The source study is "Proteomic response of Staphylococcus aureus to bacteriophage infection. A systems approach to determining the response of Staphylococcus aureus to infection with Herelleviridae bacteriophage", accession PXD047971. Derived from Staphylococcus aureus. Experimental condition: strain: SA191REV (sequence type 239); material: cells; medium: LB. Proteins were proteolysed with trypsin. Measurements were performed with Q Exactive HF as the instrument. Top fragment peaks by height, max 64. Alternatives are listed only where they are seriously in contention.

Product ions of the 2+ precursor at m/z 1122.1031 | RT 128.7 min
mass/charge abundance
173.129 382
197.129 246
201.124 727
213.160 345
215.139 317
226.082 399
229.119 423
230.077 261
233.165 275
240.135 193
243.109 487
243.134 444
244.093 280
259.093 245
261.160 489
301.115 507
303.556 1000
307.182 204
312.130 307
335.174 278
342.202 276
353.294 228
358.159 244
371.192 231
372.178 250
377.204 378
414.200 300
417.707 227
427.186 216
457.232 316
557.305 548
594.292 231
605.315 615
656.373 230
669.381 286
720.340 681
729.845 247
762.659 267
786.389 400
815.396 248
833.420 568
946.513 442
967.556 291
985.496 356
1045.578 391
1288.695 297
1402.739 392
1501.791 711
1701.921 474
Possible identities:
#1 SLVNQSIVDELVIIDLDTEK	firm
Elemental formula: C98H167N23O36
Backbone bonds with an ion: 10 of 19
Protein: L-lactate dehydrogenase 1 (ldh1, P65255)
Position in protein: 24-43
Species: Staphylococcus aureus
Measured neutral mass: 2242.192 Da
Cleavage: one end was not made by the enzyme
Stretches of unproven order: S1-L2, V3-Q5, S6-I7, D9-L11, L16-D17, T18-K20
Annotation: 173.129 (a2+), 201.124 (b2+), 342.202 (ELV internal), 358.159 (DEL internal), 377.204 (y3+), 457.232 (IVDE internal), 605.315 (y5+), 720.340 (y6+), 833.420 (y7+), 946.513 (y8+), 1045.578 (y9+), 1402.739 (y12+), 1501.791 (y13+), 1701.921 (y15+)